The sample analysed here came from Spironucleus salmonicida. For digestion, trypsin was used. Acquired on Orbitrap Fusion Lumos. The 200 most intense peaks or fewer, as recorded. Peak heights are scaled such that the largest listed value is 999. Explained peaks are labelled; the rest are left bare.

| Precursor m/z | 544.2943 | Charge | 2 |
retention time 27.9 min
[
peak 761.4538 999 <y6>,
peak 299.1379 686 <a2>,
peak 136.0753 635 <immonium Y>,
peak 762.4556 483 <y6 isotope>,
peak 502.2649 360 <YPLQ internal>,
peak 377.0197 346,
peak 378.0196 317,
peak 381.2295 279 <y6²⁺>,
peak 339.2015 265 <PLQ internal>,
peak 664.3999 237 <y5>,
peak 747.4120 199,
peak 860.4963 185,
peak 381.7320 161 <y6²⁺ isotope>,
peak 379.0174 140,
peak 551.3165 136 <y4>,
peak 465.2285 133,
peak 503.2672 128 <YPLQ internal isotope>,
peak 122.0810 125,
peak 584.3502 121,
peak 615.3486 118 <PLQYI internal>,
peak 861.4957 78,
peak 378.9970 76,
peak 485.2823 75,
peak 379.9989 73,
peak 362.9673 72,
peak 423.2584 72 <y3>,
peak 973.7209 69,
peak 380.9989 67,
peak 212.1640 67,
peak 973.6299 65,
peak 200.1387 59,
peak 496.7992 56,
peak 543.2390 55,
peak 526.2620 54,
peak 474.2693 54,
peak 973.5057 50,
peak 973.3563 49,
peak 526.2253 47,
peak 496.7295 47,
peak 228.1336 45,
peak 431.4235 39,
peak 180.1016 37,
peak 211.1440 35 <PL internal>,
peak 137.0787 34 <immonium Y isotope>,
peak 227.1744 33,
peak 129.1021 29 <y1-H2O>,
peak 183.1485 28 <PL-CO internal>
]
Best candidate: YYPLQYIK - 0.99
Modifications: none
Molecular formula: C55H78N10O13
Share of listed intensity explained: 62%
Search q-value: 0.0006
Residues the ladder does not order: Y6-K8